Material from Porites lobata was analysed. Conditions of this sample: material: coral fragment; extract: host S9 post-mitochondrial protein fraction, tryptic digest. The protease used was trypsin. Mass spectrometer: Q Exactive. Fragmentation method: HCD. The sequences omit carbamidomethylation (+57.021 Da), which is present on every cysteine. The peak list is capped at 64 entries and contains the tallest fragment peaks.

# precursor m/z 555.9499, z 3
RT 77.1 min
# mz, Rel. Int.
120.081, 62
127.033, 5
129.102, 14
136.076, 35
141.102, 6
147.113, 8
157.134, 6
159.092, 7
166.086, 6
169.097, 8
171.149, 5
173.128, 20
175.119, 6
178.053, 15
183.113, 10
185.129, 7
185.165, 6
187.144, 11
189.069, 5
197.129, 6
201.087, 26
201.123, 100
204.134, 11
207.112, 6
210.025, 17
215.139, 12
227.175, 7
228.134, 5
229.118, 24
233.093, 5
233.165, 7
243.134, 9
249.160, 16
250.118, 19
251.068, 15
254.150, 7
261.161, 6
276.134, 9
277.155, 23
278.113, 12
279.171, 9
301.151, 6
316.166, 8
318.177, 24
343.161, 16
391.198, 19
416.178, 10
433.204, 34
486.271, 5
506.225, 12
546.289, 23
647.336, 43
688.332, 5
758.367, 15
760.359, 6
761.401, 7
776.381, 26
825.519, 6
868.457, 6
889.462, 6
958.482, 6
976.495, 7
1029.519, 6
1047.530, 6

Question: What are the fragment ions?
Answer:
y1 +K	147.113
y2 +G	204.134
y3 +N	318.177
y4 +D	433.204
y5 +L	546.289
y6 +T	647.336
y7 +E	776.381
y8 +L	889.462
y9 +S	976.495
y10 +A	1047.530
b2 +DL	229.118
b3 +N	343.161
b4 +Y	506.225
y1-H2O	129.102
y3-NH3	301.151
y4-NH3	416.178
y7-H2O	758.367
y9-H2O	958.482
y10-H2O	1029.519
b7-NH3	760.359
a2	201.123
LA-CO internal	157.134
LA internal	185.129
TL-CO internal	187.144
TL-H2O internal	197.129
TL internal	215.139
LN internal	228.134
LE internal	243.134
YL-CO internal	249.160
NY-CO internal	250.118
YL internal	277.155
NY internal	278.113
LNY internal	391.198
imm Y	136.076

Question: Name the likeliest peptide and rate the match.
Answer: DLNYLASLETLDNGK - very high, 99%

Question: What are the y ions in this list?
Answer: y1, y2, y3, y4, y5, y6, y7, y8, y9 and y10.

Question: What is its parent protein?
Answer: Aldehyde dehydrogenase domain-containing protein (PLOB_00020019, A0ABN8RKQ5), residues 92 to 106.